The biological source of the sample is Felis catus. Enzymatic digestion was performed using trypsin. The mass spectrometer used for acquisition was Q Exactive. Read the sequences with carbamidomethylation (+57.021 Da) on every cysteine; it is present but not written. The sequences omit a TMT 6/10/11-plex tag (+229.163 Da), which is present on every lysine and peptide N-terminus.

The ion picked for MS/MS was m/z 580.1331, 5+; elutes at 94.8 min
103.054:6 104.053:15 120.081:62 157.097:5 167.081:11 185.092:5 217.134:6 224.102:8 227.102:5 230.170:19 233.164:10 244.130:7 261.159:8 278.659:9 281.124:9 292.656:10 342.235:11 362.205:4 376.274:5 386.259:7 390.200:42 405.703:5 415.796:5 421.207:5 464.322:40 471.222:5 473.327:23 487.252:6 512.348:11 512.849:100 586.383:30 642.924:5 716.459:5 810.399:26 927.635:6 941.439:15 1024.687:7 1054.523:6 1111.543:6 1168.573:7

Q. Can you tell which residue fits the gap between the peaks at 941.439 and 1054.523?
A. They sit 113.084 apart, and that matches leucine or isoleucine (L/I) (residue mass 113.084).

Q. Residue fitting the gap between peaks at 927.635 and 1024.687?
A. The residue matching the gap of 97.052 is proline (P), residue mass 97.053.

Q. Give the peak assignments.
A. 376.274: y1+ +K, 473.327: y2+ +P, 415.796: y3++ +K, 927.635: y4+ +P, 464.322: y4++, 1024.687: y5+ +P, 512.849: y5++, 342.235: y5+++, 586.383: y6++ +F, 642.924: y7++ +I, 716.459: y8++ +F, 390.200: b1+ +C, 487.252: b2+ +P, 810.399: b5+ +PPE, 941.439: b6+ +M, 1054.523: b7+ +L, 1111.543: b8+ +G, 1168.573: b9+ +G, 362.205: a1+, 157.097: internal PS-CO, 167.081: internal PS-H2O, 185.092: internal PS, 227.102: internal PE, 233.164: internal IF-CO, 261.159: internal IF, 421.207: internal PPPE, 471.222: internal PEML, 104.053: immonium M, 120.081: immonium F, 230.170: whole tag

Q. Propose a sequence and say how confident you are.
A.
1) CPPPEMLGGPSIFIFPPKPK | secure, 99%

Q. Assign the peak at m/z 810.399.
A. The peak at m/z 810.399 comes from b5+, that is, the first 5 residues (CPPPE), charge 1+.

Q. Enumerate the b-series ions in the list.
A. b1, b2, b5, b6, b7, b8 and b9.

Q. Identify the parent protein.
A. Ig-like domain-containing protein (A0ABI7Y1J8), residues 251 to 270; it is shared, with other genes numbering 14.